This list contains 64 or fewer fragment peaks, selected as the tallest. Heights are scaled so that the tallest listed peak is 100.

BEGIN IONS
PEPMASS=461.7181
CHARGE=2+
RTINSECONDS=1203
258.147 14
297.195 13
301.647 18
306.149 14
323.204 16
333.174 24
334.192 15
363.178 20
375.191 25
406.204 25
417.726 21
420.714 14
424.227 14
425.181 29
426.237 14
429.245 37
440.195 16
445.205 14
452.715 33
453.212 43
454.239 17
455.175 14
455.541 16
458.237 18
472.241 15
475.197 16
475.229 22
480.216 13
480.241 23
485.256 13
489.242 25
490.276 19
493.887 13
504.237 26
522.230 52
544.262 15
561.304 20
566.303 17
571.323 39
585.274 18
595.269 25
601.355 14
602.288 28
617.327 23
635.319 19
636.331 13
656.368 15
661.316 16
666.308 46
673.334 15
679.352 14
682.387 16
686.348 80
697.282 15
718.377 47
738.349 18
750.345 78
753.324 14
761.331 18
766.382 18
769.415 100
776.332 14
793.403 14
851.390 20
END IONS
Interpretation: QQADFGEK, probability 90%
Modified residues: none
Error: +2.6 ppm
Intensity explained: 14%
Bond coverage: 5 of 7
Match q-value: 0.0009
Fragment matches:
| m/z | ion |
|---|---|
| 333.174 | y3 |
| 480.241 | y4 |
| 595.269 | y5 |
| 666.308 | y6 |
| 776.332 | b7 |
| 258.147 | y2-H2O |
| 425.181 | b4-H2O |
| 452.715 | prec-H2O++ |
Further peaks fit a co-eluting peptide: ATDIM[Oxidation]EAR/2 at m/z 461.72, with y4 522.230, y5 635.319, y6 750.345, y7 851.390

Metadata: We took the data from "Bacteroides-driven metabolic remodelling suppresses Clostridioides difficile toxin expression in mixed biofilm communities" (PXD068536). Source species: Phocaeicola dorei CL02T00C15. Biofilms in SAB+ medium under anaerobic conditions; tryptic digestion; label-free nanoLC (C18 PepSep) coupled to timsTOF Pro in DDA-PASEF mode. Recorded for this sample: strain: CL02T00C15; medium: SAB+ broth. Enzyme: trypsin. Data were collected on timsTOF Pro.